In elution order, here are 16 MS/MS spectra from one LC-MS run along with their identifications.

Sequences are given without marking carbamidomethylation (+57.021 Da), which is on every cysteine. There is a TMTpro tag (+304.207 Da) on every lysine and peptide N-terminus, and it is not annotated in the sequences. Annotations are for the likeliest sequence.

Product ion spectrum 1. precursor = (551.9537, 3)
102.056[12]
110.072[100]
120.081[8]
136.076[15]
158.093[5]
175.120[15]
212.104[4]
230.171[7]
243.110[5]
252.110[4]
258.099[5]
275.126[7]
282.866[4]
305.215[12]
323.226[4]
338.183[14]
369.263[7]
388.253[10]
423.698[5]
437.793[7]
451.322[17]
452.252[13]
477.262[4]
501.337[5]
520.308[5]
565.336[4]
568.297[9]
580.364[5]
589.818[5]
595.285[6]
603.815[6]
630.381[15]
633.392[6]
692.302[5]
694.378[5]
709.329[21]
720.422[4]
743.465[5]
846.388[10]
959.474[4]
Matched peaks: 175.120 y1 +R, 338.183 y2 +Y, 595.285 y4 +QE, 709.329 y5 +N, 846.388 y6 +H, 423.698 y6^2, 959.474 y7 +L, 452.252 b1 +M(+15.99), 565.336 b2 +I, 694.378 b3 +E, 158.093 y1-NH3, 692.302 y5-NH3, 501.337 b2-CH4SO, 630.381 b3-CH4SO, 743.465 b4-CH4SO, 243.110 NQ internal, 252.110 HN internal, 102.056 imm E, 110.072 imm H, 136.076 imm Y, 305.215 cleaved tag
Candidate: M(+15.99)IELHNQEYR selected as M+1, 99%

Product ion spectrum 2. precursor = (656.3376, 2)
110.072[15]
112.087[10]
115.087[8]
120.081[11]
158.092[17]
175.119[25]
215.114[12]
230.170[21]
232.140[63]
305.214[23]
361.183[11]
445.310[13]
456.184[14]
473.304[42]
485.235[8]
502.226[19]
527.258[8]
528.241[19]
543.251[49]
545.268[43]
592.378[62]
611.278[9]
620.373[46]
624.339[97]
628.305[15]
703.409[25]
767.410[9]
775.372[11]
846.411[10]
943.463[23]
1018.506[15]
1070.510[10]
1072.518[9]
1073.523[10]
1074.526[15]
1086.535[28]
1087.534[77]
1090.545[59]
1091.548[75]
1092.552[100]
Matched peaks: 175.119 y1 +R, 232.140 y2 +G, 361.183 y3 +E, 545.268 y5 +PS, 473.304 b2 +PA, 620.373 b3 +F, 767.410 b4 +M(+15.99), 158.092 y1-NH3, 215.114 y2-NH3, 527.258 y5-H2O, 528.241 y5-NH3, 628.305 y6-CH4SO, 775.372 y7-CH4SO, 846.411 y8-CH4SO, 703.409 b4-CH4SO, 445.310 a2, 592.378 a3, 624.339 p-CH4SO^2, 112.087 imm R-NH3, 120.081 imm F, 305.214 cleaved tag
Candidate: PAFM(+15.99)PSEGR, 99%

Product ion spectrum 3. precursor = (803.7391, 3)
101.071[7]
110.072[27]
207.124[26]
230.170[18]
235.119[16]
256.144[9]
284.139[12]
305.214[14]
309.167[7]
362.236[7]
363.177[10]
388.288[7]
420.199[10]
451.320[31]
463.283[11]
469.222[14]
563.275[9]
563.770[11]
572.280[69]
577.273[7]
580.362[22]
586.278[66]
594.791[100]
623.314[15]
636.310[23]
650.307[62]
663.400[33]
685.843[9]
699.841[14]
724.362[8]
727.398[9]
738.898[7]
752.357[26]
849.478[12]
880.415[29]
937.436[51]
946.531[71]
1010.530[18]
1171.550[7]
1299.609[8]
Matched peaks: 451.320 y1 +K, 580.362 y2 +E, 727.398 y3 +M(+15.99), 1010.530 y5 +PW, 362.236 b1 +G, 463.283 b2 +T, 623.314 b3 +C, 752.357 b4 +E, 880.415 b5 +Q, 937.436 b6 +G, 1171.550 b8 +PH, 586.278 b8^2, 1299.609 b9 +Q, 650.307 b9^2, 699.841 b10^2 +V, 663.400 y3-CH4SO, 849.478 y4-CH4SO, 946.531 y5-CH4SO, 577.273 b8-H2O^2, 724.362 a4, 207.124 PH-CO internal, 235.119 PH internal, 256.144 PW-CO internal, 284.139 PW internal, 363.177 PHQ internal, 420.199 QGPH internal, 101.071 imm Q, 110.072 imm H, 305.214 cleaved tag
Candidate: GTCEQGPHQVPWM(+15.99)EK selected as M+1, 99%

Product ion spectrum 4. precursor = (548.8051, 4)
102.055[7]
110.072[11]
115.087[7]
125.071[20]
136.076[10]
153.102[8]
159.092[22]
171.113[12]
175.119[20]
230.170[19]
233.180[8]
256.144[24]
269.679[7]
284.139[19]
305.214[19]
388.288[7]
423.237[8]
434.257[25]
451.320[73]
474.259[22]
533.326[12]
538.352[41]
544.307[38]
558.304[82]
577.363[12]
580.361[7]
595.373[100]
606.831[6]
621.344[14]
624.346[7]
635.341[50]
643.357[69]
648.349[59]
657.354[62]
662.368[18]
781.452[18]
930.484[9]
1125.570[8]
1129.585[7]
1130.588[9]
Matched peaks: 451.320 y1 +K, 538.352 y2 +S, 269.679 y2^2, 595.373 y3 +G, 781.452 y4 +W, 434.257 b1 +E, 533.326 b2 +V, 662.368 b3 +E, 474.259 b5^2 +ER, 558.304 b7^2 +PA, 606.831 b8^2 +P, 657.354 b9^2 +T, 577.363 y3-H2O, 930.484 b5-NH3, 648.349 b9-H2O^2, 256.144 PW-CO internal, 284.139 PW internal, 102.055 imm E, 159.092 imm W, 305.214 cleaved tag
Candidate: EVEERPAPTPWGSK selected as M+1, 99%

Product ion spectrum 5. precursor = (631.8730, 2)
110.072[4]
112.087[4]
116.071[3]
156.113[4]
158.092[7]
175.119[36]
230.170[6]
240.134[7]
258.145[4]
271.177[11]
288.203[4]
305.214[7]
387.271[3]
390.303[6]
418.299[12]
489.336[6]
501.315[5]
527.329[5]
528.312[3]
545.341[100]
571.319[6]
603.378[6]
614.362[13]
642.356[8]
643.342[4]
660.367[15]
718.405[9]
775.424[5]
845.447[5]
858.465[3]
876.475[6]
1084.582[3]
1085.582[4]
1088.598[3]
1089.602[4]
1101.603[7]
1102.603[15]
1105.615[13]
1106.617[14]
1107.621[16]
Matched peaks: 175.119 y1 +R, 288.203 y2 +L, 387.271 y3 +V, 545.341 y5 +GT, 660.367 y6 +N(+0.98), 845.447 y8 +AN, 418.299 b1 +L, 489.336 b2 +A, 603.378 b3 +N, 718.405 b4 +N(+0.98), 775.424 b5 +G, 876.475 b6 +T, 158.092 y1-NH3, 271.177 y2-NH3, 527.329 y5-H2O, 528.312 y5-NH3, 642.356 y6-H2O, 643.342 y6-NH3, 858.465 b6-H2O, 390.303 a1, 240.134 GTV-H2O internal, 258.145 GTV internal, 112.087 imm R-NH3, 305.214 cleaved tag
Candidate: LANN(+0.98)GTVLR, 99%

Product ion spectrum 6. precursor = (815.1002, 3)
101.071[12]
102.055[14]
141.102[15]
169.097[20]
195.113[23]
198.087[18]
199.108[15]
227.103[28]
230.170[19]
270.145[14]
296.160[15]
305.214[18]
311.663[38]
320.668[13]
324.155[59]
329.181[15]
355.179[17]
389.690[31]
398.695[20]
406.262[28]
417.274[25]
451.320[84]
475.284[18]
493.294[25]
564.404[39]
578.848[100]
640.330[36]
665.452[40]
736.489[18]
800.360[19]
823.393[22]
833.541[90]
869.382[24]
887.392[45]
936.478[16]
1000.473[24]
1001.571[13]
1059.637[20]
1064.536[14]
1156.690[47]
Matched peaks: 451.320 y1 +K, 564.404 y2 +L, 665.452 y3 +T, 736.489 y4 +A, 833.541 y5 +P, 417.274 y5^2, 1059.637 y7 +PE, 1156.690 y8 +P, 578.848 y8^2, 406.262 b1 +T, 493.294 b2 +S, 640.330 b3 +M(+15.99), 800.360 b4 +C, 887.392 b5 +S, 1000.473 b6 +I, 475.284 b2-H2O, 823.393 b5-CH4SO, 869.382 b5-H2O, 936.478 b6-CH4SO, 1064.536 b7-CH4SO, 141.102 AP-CO internal, 169.097 AP internal, 195.113 PP internal, 199.108 PE-CO internal, 227.103 PE internal, 270.145 PAT internal, 324.155 PPE internal, 329.181 SIQ internal, 101.071 imm Q, 102.055 imm E, 305.214 cleaved tag
Candidate: TSM(+15.99)CSIQSAPPEPATLK selected as M+1, 99%

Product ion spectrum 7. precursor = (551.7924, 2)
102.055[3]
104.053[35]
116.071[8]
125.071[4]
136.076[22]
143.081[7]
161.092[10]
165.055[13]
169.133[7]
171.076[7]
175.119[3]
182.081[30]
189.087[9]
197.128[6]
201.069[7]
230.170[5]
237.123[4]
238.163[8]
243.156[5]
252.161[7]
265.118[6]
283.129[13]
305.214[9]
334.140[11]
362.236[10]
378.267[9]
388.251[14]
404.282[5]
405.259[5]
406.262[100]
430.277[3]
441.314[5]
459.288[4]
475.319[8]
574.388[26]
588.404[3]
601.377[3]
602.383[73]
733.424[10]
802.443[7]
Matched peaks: 182.081 y1 +Y, 283.129 y2 +T, 406.262 b1 +T, 602.383 b3 +PV, 733.424 b4 +M, 265.118 y2-H2O, 802.443 b5-H2O, 378.267 a1, 475.319 a2, 574.388 a3, 161.092 ST-CO internal, 169.133 PV-CO internal, 171.076 ST-H2O internal, 189.087 ST internal, 197.128 PV internal, 104.053 imm M, 136.076 imm Y, 305.214 cleaved tag
Candidate: TPVMSTY, 98%

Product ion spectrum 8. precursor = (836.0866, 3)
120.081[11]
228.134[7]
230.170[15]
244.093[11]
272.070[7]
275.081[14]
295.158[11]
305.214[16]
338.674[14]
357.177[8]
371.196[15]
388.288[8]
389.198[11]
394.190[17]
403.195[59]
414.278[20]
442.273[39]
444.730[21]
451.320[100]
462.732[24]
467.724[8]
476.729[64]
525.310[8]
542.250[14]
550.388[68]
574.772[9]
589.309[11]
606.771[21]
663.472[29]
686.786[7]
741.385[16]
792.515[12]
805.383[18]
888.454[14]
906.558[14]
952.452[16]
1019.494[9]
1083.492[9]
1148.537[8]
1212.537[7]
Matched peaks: 451.320 y1 +K, 550.388 y2 +V, 663.472 y3 +L, 792.515 y4 +E, 906.558 y5 +N, 442.273 b1 +H, 589.309 b2 +M(+15.99), 295.158 b2^2, 338.674 b3^2 +S, 805.383 b4 +E, 403.195 b4^2, 952.452 b5 +F, 476.729 b5^2, 1083.492 b6 +M, 542.250 b6^2, 1212.537 b7 +E, 606.771 b7^2, 686.786 b8^2 +C, 525.310 b2-CH4SO, 741.385 b4-CH4SO, 394.190 b4-H2O^2, 888.454 b5-CH4SO, 467.724 b5-H2O^2, 1019.494 b6-CH4SO, 1148.537 b7-CH4SO, 414.278 a1, 228.134 NL internal, 244.093 NE internal, 275.081 CN internal, 357.177 LNE internal, 120.081 imm F, 305.214 cleaved tag
Candidate: HM(+15.99)SEFMECNLNELVK selected as M+1, 99%

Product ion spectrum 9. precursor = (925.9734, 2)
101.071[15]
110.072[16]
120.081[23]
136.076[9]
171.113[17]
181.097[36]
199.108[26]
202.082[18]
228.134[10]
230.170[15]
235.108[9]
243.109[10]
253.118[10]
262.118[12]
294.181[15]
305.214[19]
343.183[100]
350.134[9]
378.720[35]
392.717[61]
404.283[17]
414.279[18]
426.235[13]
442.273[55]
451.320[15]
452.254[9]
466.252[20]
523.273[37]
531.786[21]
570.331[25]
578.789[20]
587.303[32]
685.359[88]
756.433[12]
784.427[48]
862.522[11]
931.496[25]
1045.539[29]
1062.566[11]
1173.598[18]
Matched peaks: 253.118 y2 +SF, 442.273 b1 +H, 570.331 b2 +Q, 685.359 b3 +D, 784.427 b4 +V, 931.496 b5 +F, 1045.539 b6 +N, 523.273 b6^2, 1173.598 b7 +Q, 587.303 b7^2, 235.108 y2-H2O, 350.134 y3-NH3, 578.789 b7-NH3^2, 414.279 a1, 756.433 a4, 171.113 PT-CO internal, 181.097 PT-H2O internal, 199.108 PT internal, 202.082 NS internal, 228.134 LN internal, 243.109 NQ internal, 262.118 FN internal, 426.235 PTLN internal, 101.071 imm Q, 110.072 imm H, 120.081 imm F, 305.214 cleaved tag
Candidate: HQDVFNQPTLNSF, 99%

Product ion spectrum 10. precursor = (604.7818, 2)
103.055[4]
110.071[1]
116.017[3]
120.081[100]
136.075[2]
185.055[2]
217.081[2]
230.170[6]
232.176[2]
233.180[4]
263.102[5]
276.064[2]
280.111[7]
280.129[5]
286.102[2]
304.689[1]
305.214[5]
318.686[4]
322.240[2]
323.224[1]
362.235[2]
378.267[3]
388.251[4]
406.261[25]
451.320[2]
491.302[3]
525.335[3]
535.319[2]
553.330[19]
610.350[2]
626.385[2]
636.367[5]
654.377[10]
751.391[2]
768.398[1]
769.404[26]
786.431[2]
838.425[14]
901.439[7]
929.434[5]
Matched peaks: 280.129 y2 +FN, 406.261 b1 +T, 553.330 b2 +F, 654.377 b3 +T, 769.404 b4 +D, 929.434 b5 +C, 263.102 y2-NH3, 535.319 b2-H2O, 636.367 b3-H2O, 751.391 b4-H2O, 378.267 a1, 525.335 a2, 626.385 a3, 901.439 a5, 217.081 TD internal, 276.064 DC internal, 120.081 imm F, 305.214 cleaved tag
Candidate: TFTDCFN, 95%

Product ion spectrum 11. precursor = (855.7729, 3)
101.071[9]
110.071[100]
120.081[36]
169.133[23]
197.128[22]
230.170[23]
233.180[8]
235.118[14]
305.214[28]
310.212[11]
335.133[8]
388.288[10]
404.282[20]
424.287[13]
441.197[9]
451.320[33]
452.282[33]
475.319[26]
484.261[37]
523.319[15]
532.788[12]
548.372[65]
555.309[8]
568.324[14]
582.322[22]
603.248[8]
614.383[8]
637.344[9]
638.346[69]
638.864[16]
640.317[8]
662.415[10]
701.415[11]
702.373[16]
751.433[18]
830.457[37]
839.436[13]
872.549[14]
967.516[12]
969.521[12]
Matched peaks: 451.320 y1 +K, 614.383 y2 +Y, 969.521 y5 +PEE, 555.309 b2 +YS, 702.373 b3 +F, 839.436 b4 +H, 640.317 b8^2, 441.197 PVED internal, 110.071 imm H, 120.081 imm F, 305.214 cleaved tag
Candidate: YSFHPVEDFPAPEEYK selected as M+2, 85%

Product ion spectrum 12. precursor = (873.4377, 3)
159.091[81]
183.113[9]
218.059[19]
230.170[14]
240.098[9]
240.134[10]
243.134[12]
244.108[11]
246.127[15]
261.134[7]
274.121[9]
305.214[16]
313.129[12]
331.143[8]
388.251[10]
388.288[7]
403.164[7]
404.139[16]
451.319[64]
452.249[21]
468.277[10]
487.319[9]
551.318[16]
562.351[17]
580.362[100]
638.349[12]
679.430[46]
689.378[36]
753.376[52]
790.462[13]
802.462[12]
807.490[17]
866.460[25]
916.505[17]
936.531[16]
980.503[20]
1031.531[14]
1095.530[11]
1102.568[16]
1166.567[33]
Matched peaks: 451.319 y1 +K, 580.362 y2 +E, 679.430 y3 +V, 807.490 y4 +Q, 936.531 y5 +E, 452.249 b1 +M(+15.99), 551.318 b2 +V, 638.349 b3 +S, 753.376 b4 +D, 866.460 b5 +I, 980.503 b6 +N, 1095.530 b7 +N(+0.98), 1166.567 b8 +A, 562.351 y2-H2O, 790.462 y4-NH3, 487.319 b2-CH4SO, 689.378 b4-CH4SO, 802.462 b5-CH4SO, 916.505 b6-CH4SO, 1031.531 b7-CH4SO, 1102.568 b8-CH4SO, 218.059 GC internal, 243.134 LE internal, 244.108 WG internal, 246.127 CL-CO internal, 274.121 CL internal, 331.143 GCL internal, 403.164 CLE internal, 404.139 WGC internal, 159.091 imm W, 305.214 cleaved tag
Candidate: M(+15.99)VSDINN(+0.98)AWGCLEQVEK, 95%

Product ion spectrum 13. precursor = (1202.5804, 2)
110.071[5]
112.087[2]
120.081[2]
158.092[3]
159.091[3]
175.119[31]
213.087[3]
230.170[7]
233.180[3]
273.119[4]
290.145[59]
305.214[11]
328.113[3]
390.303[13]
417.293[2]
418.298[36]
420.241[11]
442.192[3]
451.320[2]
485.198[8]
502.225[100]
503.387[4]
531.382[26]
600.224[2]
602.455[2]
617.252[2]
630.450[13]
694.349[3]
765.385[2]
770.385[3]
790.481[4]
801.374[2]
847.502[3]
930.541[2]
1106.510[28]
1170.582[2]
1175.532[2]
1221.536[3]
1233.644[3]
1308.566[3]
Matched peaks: 175.119 y1 +R, 290.145 y2 +D, 502.225 y4 +PD, 617.252 y5 +D, 801.374 y7 +IA, 1106.510 y10 +GFT, 1221.536 y11 +N(+0.98), 1308.566 y12 +S, 418.298 b1 +L, 531.382 b2 +I, 630.450 b3 +V, 790.481 b4 +C, 847.502 b5 +G, 158.092 y1-NH3, 273.119 y2-NH3, 485.198 y4-NH3, 600.224 y5-NH3, 930.541 b6-CH4SO, 1233.644 b9-CH4SO, 390.303 a1, 503.387 a2, 602.455 a3, 213.087 DP internal, 328.113 DPD internal, 112.087 imm R-NH3, 120.081 imm F, 305.214 cleaved tag
Candidate: LIVCGM(+15.99)TSN(+0.98)GFTIADPDDR selected as M+1, 90%

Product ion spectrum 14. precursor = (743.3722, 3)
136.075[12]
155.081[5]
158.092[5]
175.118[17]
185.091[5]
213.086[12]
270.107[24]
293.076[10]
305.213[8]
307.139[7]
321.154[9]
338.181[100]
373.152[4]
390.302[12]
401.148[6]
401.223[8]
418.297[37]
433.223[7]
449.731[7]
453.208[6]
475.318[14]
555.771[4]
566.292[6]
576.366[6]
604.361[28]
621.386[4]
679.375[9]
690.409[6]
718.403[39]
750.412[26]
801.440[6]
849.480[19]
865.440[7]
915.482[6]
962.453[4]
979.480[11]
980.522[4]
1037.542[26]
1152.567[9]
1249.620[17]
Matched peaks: 175.118 y1 +R, 338.181 y2 +Y, 453.208 y3 +D, 566.292 y4 +L, 679.375 y5 +L, 750.412 y6 +A, 849.480 y7 +V, 980.522 y8 +M, 1037.542 y9 +G, 1152.567 y10 +D, 1249.620 y11 +P, 418.297 b1 +I, 475.318 b2 +G, 604.361 b3 +E, 718.403 b4 +N, 865.440 b5 +M(+15.99), 979.480 b6 +N, 158.092 y1-NH3, 321.154 y2-NH3, 801.440 b5-CH4SO, 915.482 b6-CH4SO, 962.453 b6-NH3, 390.302 a1, 576.366 a3, 690.409 a4, 185.091 PD-CO internal, 213.086 PD internal, 270.107 PDG internal, 401.148 PDGM internal, 136.075 imm Y, 305.213 cleaved tag
Candidate: IGENM(+15.99)NPDGMVALLDYR, 99%

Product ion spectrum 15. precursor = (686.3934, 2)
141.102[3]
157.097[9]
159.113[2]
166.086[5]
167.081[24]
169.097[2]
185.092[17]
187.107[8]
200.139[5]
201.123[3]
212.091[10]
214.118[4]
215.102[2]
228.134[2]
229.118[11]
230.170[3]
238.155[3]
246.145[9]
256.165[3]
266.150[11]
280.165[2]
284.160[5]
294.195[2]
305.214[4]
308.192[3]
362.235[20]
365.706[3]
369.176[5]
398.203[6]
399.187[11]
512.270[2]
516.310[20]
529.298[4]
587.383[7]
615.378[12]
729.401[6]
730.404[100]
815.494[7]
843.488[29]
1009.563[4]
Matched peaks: 246.145 y2 +NL, 529.298 y5 +PSV, 362.235 b1 +G, 516.310 b3 +PG, 615.378 b4 +V, 730.404 b5 +D, 843.488 b6 +L, 228.134 y2-H2O, 229.118 y2-NH3, 512.270 y5-NH3, 1009.563 b8-H2O, 587.383 a4, 815.494 a6, 157.097 GV internal, 159.113 SV-CO internal, 167.081 PS-H2O internal, 169.097 SV-H2O internal, 185.092 PS internal, 187.107 SV internal, 214.118 VN internal, 215.102 VD internal, 266.150 PSV-H2O internal, 284.160 PSV internal, 369.176 PGVD internal, 398.203 PSVN internal, 305.214 cleaved tag
Candidate: GPGVDLPSVNL, 99%

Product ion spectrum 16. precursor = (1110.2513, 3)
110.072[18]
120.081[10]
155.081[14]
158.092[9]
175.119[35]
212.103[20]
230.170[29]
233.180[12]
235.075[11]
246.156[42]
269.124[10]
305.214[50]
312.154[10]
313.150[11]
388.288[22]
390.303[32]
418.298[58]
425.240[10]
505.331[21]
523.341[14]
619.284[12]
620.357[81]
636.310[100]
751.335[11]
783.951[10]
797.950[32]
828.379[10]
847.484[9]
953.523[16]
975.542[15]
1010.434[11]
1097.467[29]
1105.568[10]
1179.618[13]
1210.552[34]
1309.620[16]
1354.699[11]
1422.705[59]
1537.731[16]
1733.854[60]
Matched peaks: 175.119 y1 +R, 246.156 y2 +A, 636.310 y5 +NFE, 751.335 y6 +D, 1010.434 y8 +CV, 1097.467 y9 +S, 1210.552 y10 +L, 1309.620 y11 +V, 1422.705 y12 +L, 1537.731 y13 +D, 1733.854 y15 +PV, 1354.699 y22^2, 418.298 b1 +I, 505.331 b2 +S, 620.357 b3 +N(+0.98), 847.484 b6 +GGL, 1105.568 b8 +EE, 797.950 b10^2 +GK, 953.523 b13^2 +PVD, 158.092 y1-NH3, 619.284 y5-NH3, 390.303 a1, 312.154 PVD internal, 425.240 PVDL internal, 120.081 imm F, 305.214 cleaved tag
Candidate: ISN(+0.98)GGLEEGKPVDLVLSCVDNFEAR selected as M+1, 90%

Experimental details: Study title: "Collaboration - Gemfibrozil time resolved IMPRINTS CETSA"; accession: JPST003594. The sample was obtained from Homo sapiens. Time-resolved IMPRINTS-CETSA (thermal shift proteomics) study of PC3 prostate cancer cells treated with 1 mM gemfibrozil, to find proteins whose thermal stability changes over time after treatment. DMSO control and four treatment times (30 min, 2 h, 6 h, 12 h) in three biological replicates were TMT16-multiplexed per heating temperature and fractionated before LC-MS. Digestion was done with trypsin. Mass spectrometer: Q Exactive. Fragmentation method: HCD.